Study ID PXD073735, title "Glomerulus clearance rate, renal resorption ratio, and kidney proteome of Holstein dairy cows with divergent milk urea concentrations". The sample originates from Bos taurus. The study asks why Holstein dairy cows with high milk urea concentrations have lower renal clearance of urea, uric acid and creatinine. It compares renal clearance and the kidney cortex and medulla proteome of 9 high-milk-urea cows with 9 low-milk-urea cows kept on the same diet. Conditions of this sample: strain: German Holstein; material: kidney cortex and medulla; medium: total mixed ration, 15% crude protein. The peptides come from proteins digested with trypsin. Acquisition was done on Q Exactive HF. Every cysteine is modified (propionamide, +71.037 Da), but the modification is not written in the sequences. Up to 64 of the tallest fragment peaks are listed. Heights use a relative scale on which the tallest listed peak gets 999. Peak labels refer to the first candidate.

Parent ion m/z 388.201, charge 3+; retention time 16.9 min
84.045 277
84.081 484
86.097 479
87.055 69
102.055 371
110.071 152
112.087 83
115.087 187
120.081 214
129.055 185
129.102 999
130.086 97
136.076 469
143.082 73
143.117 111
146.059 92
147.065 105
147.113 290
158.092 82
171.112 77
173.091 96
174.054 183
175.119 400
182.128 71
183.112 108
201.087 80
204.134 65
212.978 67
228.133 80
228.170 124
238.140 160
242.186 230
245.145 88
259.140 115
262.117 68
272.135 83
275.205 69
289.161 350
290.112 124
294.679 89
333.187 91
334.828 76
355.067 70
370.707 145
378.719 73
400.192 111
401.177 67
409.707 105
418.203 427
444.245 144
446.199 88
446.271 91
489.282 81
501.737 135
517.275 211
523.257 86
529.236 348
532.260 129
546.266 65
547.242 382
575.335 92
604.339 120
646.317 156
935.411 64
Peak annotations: Imm-E-18 = 84.05, Imm-K-17 = 84.08, Imm-N = 87.06, Imm-E = 102.06, Imm-R-17 = 112.09, y1-17 = 158.09, y1 = 175.12, b2 = 228.17, b4^2 = 259.14, y2-17 = 272.14, y2 = 289.16, y3-18 = 400.19, y3-17 = 401.18, y3 = 418.20, a4 = 489.28, b4 = 517.28, y8-18^2 = 523.26, y4-18 = 529.24, y8^2 = 532.26, y4 = 547.24, y5 = 646.32, y7 = 935.41
Match: VKAW[+31.9898]VEENR
Conf.: 85%
Modified residues: dioxidation on W4; Formula: C50H79N15O17; Bond coverage: 7 of 8; Source protein: 3-hydroxyanthranilate 3,4-dioxygenase (HAAO, Q0VCA8); Residues: 7-15; Species: Bos taurus; Residues the ladder does not order: A3-W4